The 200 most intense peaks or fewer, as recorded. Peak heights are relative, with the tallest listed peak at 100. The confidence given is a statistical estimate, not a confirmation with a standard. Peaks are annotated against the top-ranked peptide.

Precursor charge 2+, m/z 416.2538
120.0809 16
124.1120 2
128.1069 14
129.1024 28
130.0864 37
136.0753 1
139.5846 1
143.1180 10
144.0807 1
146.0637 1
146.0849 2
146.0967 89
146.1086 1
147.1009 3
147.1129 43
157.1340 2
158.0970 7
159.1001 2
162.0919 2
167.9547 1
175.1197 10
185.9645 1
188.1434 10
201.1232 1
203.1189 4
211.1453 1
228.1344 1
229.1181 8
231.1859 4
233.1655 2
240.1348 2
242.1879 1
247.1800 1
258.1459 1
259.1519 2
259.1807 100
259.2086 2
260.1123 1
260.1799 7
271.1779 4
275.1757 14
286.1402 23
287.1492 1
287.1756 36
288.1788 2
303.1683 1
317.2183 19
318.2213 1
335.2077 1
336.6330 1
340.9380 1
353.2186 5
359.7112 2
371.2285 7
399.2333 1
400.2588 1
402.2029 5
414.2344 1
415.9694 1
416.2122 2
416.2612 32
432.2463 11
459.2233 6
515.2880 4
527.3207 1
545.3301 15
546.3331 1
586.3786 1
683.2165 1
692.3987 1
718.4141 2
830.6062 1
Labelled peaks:
y1 +K 147.1129
y3 +GI 317.2183
y4 +D 432.2463
y5 +L 545.3301
y6 +F 692.3987
b2 +[Delta:H(2)C(2)]-LF 287.1756
b3 +L 400.2588
b4 +D 515.2880
y1-H2O 129.1024
y1-NH3 130.0864
y2-H2O 242.1879
y4-H2O 414.2344
y5-H2O 527.3207
a2 259.1807
LD-CO internal 201.1232
LD internal 229.1181
LDG internal 286.1402
imm F 120.0809
b2 isotope 288.1788
y3 isotope 318.2213
y5 isotope 546.3331
Peptide: [Delta:H(2)C(2)]-LFLDGIK
Chance of being right: 80%
Observed mass: 830.493 Da

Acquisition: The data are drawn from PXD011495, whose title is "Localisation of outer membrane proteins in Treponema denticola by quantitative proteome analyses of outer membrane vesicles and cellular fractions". The sample material stems from Treponema denticola ATCC 35405. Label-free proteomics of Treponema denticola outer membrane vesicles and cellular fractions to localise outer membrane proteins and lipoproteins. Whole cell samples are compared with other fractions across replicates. Digestion enzyme: trypsin. Precursors were fragmented using HCD; instrument: Q Exactive.